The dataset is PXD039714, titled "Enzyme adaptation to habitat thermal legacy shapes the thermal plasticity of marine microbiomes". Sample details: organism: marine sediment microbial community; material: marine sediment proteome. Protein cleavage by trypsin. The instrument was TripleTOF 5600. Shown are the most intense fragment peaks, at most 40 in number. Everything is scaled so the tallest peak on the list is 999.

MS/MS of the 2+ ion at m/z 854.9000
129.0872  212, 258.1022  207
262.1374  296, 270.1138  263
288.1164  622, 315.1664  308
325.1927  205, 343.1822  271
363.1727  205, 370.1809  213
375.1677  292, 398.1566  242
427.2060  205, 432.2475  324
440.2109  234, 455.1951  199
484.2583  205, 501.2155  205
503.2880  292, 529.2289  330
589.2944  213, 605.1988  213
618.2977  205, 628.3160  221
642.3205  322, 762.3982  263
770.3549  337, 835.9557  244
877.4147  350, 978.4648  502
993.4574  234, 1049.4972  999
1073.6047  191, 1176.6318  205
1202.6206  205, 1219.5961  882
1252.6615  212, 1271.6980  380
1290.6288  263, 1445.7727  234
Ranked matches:
- TADMAGIATDGMAAGIDK - confident
Error: +2.7 ppm | Share of listed intensity explained: 40% | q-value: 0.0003 | Measured neutral mass: 1707.785 Da
Explained peaks:
129.0872  212 [?], 258.1022  207 [?]
262.1374  296 [y2], 270.1138  263 [b3-H2O]
288.1164  622 [b3], 315.1664  308 [?]
325.1927  205 [?], 343.1822  271 [?]
363.1727  205 [?], 370.1809  213 [?]
375.1677  292 [?], 398.1566  242 [?]
427.2060  205 [?], 432.2475  324 [y4]
440.2109  234 [?], 455.1951  199 [?]
484.2583  205 [?], 501.2155  205 [?]
503.2880  292 [y5], 529.2289  330 [?]
589.2944  213 [?], 605.1988  213 [?]
618.2977  205 [?], 628.3160  221 [?]
642.3205  322 [?], 762.3982  263 [?]
770.3549  337 [?], 835.9557  244 [?]
877.4147  350 [y9], 978.4648  502 [y10]
993.4574  234 [?], 1049.4972  999 [y11]
1073.6047  191 [?], 1176.6318  205 [?]
1202.6206  205 [?], 1219.5961  882 [y13]
1252.6615  212 [?], 1271.6980  380 [?]
1290.6288  263 [y14], 1445.7727  234 [?]